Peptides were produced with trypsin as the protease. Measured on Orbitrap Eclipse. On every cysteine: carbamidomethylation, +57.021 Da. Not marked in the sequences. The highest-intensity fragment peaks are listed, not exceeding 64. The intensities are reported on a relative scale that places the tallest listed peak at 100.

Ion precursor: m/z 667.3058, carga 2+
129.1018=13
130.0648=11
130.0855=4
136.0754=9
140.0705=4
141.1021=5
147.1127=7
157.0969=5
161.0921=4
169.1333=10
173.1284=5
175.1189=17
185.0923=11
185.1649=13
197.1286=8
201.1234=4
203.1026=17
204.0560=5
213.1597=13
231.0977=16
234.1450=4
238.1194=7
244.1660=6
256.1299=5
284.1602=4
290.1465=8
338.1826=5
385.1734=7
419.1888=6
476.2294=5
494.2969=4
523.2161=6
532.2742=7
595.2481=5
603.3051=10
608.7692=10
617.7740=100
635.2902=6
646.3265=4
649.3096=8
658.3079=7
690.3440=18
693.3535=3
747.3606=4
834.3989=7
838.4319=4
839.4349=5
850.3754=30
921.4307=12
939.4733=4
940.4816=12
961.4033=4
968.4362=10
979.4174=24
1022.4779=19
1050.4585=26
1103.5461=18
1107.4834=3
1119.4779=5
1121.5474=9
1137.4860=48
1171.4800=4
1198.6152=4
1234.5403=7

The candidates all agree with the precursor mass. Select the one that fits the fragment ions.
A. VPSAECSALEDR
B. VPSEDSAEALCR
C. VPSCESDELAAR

A, which is VPSAECSALEDR. Totals of matched b and y ions: 14 for A, 7 for B and 7 for C.

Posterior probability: 99%
What each peak is:
  157.10 internal PS-CO
  169.13 a(2)
  175.12 y(1)
  185.09 internal PS
  197.13 b(2)
  238.12 internal PSA-H2O
  256.13 internal PSA
  284.16 b(3)
  290.15 y(2)
  385.17 internal PSAE
  419.19 y(3)
  532.27 y(4)
  603.31 y(5)
  608.77 y(11)-H2O 2+
  617.77 y(11) 2+
  658.31 precursor-H2O 2+
  690.34 y(6)
  850.38 y(7)
  961.40 y(8)-H2O
  979.42 y(8)
  1050.46 y(9)
  1119.48 y(10)-H2O
  1137.49 y(10)
  1234.54 y(11)